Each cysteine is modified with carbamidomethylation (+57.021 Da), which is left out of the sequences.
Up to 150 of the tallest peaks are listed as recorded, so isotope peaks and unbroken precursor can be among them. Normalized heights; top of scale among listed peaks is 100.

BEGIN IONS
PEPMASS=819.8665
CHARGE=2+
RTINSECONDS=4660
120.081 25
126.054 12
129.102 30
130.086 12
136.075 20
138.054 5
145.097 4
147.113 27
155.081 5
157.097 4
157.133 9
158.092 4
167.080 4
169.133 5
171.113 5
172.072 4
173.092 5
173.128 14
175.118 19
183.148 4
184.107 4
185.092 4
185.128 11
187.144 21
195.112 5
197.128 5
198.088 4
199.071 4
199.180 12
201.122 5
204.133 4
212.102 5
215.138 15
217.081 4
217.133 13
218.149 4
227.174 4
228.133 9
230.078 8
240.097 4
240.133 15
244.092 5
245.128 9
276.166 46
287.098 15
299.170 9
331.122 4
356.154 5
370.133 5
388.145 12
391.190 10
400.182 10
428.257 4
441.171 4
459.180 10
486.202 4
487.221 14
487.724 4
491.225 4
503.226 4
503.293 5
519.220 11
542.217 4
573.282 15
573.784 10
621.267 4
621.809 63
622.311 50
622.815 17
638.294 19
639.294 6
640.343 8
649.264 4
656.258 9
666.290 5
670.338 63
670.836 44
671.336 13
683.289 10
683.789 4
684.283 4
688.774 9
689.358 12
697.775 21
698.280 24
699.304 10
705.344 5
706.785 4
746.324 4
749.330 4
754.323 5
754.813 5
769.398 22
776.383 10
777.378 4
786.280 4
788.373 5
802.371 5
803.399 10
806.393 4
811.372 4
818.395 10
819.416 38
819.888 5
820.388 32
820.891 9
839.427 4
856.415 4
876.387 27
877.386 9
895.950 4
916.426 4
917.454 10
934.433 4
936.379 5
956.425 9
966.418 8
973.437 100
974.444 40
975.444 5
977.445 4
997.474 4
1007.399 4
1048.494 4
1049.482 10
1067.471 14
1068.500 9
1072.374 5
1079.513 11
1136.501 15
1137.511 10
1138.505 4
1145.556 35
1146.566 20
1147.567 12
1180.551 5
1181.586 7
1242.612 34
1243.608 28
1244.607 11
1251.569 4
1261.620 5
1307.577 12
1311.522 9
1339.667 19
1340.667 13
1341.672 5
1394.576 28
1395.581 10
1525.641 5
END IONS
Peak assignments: immonium F 120.081, immonium Y 136.075, y1-NH3+ 158.092, y1+ 175.118, a2+ 217.133, b2+ 245.128, y2+ 276.166, internal PSGN 356.154, y3+ 391.190, b5-NH3+ 486.202, y8++ 487.221, y8++ iso1 487.724, b5+ 503.226, internal PSGNY 519.220, a6+ 638.294, a6+ iso1 639.294, b6-NH3+ 649.264, b6+ 666.290, internal PPCLDD 698.280, y13++ 746.324, y7+ 876.387, y7+ iso1 877.386, y8+ 973.437, y8+ iso1 974.444, y8+ iso2 975.444, y9+ 1136.501, y9+ iso1 1137.511, y9+ iso2 1138.505, y11+ 1307.577
Sequence: FPSGNYPPCLDDTR
Confidence: 0.99
PTMs: only the fixed ones | Monoisotopic mass: 1637.7144 Da | Explained intensity: 27% | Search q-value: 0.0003 | Source protein: Glutathione S-transferase LANCL1 (Lancl1, O89112) | Residues: 256-269 | Measured neutral mass: 1637.718 Da
Likely interfering peptide: LANPPPMVEGEGLASR/2 at m/z 819.42, with b2+ 185.128, b3+ 299.170, y5+ 503.293, y7+ 689.358, y8+ 818.395, y11+ 1145.556, y12+ 1242.612, y13+ 1339.667

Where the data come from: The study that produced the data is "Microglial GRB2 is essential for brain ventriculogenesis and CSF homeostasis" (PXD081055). The biological material was derived from Mus musculus. The study asks how loss of the adaptor protein GRB2 in microglia affects brain development and cerebrospinal fluid homeostasis. Whole brains from control (Grb2 fl/fl) mice and hydrocephalic mice with microglia-specific Grb2 deletion (Cx3cr1-Cre Grb2 fl/fl) were compared by label-free proteomics. Experimental condition: material: whole brain; genotype: microglia-specific Grb2 knockout (Cx3cr1-Cre Grb2 fl/fl); health: hydrocephalus. Enzymatic digestion was performed using trypsin. Note that the data were acquired on Q Exactive Plus with HCD fragmentation.